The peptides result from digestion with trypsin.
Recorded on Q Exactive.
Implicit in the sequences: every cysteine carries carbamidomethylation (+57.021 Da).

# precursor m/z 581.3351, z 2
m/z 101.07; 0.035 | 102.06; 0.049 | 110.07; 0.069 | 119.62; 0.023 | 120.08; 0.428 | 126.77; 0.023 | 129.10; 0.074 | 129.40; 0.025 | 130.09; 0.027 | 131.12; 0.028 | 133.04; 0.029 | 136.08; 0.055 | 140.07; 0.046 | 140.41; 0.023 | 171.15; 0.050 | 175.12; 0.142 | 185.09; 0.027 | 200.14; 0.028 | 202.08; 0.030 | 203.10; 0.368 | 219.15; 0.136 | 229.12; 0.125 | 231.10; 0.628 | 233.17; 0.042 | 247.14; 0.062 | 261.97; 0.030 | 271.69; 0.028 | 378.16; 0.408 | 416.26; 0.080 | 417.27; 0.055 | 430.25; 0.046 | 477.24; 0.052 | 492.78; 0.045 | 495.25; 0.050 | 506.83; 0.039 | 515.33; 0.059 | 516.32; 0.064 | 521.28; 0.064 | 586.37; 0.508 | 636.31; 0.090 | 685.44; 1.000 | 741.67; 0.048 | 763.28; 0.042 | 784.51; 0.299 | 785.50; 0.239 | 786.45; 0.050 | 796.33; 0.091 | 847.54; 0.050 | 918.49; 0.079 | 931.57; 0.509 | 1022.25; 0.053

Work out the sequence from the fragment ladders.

At charge 2+, a precursor m/z of 581.3351 gives a neutral mass of 1160.656 Da.

y series, C-terminal residue first, counted from water plus a proton (19.018):
y1 175.12: +156.10 = R
y3 416.26: +241.14 = possibly L/I + Q
y4 515.33: +99.07 = V
y5 586.37: +71.04 = A
y6 685.44: +99.07 = V
y7 784.51: +99.07 = V
y8 931.57: +147.06 = F
From the end of the y ladder to the whole peptide (MH+): 230.09 = possibly E + T, or M + V

b series, reading in from the N-terminus, initial value a proton (1.007):
b2 231.10: +230.09 = possibly E + T, or M + V
b3 378.16: +147.06 = F
b4 477.24: +99.08 = V

Partial sequence: (230.09 Da)FVVAV(241.14 Da)R.

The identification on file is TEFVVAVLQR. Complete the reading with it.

TE accounts for the 230.09 gap (calc. 230.090).
LQ accounts for the 241.14 gap (calc. 241.143).
Peptide mass: 1160.655 Da (calculated).

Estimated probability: 99%
Fragment annotation: 101.07 = Q immonium; 102.06 = E immonium; 120.08 = F immonium; 175.12 = y1; 203.10 = a2; 219.15 = int FV-CO; 231.10 = b2; 247.14 = int FV; 378.16 = b3; 416.26 = y3; 477.24 = b4; 515.33 = y4; 586.37 = y5; 685.44 = y6; 784.51 = y7; 931.57 = y8